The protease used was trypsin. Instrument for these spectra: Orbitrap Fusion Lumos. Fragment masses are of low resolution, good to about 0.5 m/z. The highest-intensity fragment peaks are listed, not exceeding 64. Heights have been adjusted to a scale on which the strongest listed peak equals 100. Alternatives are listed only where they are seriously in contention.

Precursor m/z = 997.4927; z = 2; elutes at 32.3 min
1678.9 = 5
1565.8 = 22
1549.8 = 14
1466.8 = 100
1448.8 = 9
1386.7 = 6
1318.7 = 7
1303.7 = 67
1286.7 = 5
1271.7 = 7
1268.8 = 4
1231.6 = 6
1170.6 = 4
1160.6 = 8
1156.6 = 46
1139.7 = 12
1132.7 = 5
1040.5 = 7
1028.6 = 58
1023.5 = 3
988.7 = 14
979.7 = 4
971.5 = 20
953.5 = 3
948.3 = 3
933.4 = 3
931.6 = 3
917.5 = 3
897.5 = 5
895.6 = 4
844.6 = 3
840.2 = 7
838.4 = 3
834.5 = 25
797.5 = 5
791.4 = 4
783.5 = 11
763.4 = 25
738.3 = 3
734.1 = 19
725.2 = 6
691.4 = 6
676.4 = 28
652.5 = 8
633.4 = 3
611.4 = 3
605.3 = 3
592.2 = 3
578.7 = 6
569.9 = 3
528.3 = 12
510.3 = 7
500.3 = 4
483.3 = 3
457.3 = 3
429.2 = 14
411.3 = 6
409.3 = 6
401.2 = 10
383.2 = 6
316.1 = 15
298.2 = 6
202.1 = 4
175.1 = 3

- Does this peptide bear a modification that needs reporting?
  No.

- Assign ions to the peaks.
  175.1 y1 | 298.2 b3-H2O | 316.1 b3 | 401.2 a4 | 409.3 y3 | 411.3 b4-H2O | 429.2 b4 | 500.3 a5 | 510.3 b5-H2O | 528.3 b5 | 652.5 y12 2+ | 676.4 y6 | 691.4 b6 | 734.1 y13 2+ | 763.4 y7 | 783.5 y14 2+ | 834.5 y8 | 838.4 b7 | 840.2 y15 2+ | 897.5 y16 2+ | 953.5 y9-H2O | 971.5 y9 | 988.7 precursor-H2O 2+ | 1023.5 b9 | 1028.6 y10 | 1132.7 a10 | 1139.7 y11-NH3 | 1156.6 y11 | 1160.6 b10 | 1231.6 b11 | 1286.7 y12-NH3 | 1303.7 y12 | 1318.7 b12 | 1448.8 y13-H2O | 1466.8 y13 | 1565.8 y14 | 1678.9 y15

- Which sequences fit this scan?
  {"EADLVYFQGHASPGIYAR": 0.99}

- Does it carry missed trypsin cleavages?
  No, none.